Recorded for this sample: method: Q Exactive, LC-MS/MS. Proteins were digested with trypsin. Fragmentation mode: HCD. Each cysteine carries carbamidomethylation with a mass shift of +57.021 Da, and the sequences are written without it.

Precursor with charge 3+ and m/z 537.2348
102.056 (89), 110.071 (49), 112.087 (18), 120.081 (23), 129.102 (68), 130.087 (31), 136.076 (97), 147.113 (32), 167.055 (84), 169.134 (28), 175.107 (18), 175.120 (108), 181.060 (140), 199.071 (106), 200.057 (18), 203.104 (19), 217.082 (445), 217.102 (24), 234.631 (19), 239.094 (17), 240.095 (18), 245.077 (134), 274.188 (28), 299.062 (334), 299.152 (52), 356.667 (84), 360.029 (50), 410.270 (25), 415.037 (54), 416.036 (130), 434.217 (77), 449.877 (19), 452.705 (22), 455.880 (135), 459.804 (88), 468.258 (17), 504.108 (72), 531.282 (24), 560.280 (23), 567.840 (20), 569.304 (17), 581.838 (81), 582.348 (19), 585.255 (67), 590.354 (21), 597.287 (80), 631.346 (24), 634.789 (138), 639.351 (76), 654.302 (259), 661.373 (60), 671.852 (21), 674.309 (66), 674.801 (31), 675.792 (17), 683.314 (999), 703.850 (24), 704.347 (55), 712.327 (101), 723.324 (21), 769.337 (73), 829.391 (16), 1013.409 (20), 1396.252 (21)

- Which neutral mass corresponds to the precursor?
  (m/z − 1.00728) × 3 = 1608.683 Da.

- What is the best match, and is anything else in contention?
  DEPVRDEN(+0.98)GYCVR (confidence 99%)

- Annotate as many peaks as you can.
  102.056 immonium E, 112.087 immonium R-NH3, 136.076 immonium Y, 175.120 y1, 217.082 a2, 245.077 b2, 274.188 y2, 299.152 b5++, 356.667 b6++, 434.217 y3, 455.880 y11+++, 468.258 int(PVRD), 585.255 y9++, 634.789 y10++, 654.302 y5, 674.309 y11-H2O++, 674.801 y11-NH3++, 683.314 y11++, 712.327 b6, 769.337 y6, 1013.409 b9